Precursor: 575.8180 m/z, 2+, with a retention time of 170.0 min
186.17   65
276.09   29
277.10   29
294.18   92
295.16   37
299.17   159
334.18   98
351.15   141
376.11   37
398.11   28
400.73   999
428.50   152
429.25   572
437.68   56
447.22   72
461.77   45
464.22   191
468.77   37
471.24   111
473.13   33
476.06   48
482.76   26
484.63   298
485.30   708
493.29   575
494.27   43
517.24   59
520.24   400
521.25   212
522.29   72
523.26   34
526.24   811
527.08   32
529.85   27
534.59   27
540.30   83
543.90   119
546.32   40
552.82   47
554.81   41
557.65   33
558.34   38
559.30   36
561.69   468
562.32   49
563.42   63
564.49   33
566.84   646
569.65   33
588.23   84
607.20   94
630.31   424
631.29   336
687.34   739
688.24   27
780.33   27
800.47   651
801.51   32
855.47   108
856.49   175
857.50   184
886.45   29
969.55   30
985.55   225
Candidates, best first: {"(tmt)-ATGEVLGQF": "99%"}
Mods: a TMT 6/10/11-plex tag on the N-terminus; Calculated mass: 1149.6233 Da; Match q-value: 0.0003; Protein match: Neurolysin, mitochondrial (Nln, P42676); Protein positions: 427-435; Organism: Rattus norvegicus; Neutral mass: 1149.621 Da
Matched peaks: 276.09 = y2-H2O, 294.18 = y2, 334.18 = y3-NH3, 351.15 = y3, 447.22 = y4-NH3, 464.22 = y4, 546.32 = y5-NH3, 563.42 = y5, 566.84 = parent-H2O++, 588.23 = b4, 687.34 = b5, 688.24 = b5 M+1, 800.47 = b6, 801.51 = b6 M+1, 857.50 = b7, 985.55 = b8

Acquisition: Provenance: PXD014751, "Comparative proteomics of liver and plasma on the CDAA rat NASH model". This sample is of Rattus norvegicus origin. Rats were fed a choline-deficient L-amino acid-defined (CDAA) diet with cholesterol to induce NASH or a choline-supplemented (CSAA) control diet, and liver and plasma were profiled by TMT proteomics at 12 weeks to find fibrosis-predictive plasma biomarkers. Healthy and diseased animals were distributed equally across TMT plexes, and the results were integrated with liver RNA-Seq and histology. The sample: strain: Han Wistar (RjHan:WI); time: 12 weeks on diet; diet: CDAA and CSAA animals mixed in one TMT plex. enzyme=trypsin. Instrument used: Orbitrap Fusion Lumos. Fragmentation used: CID. Fragment tolerance: 0.5 m/z.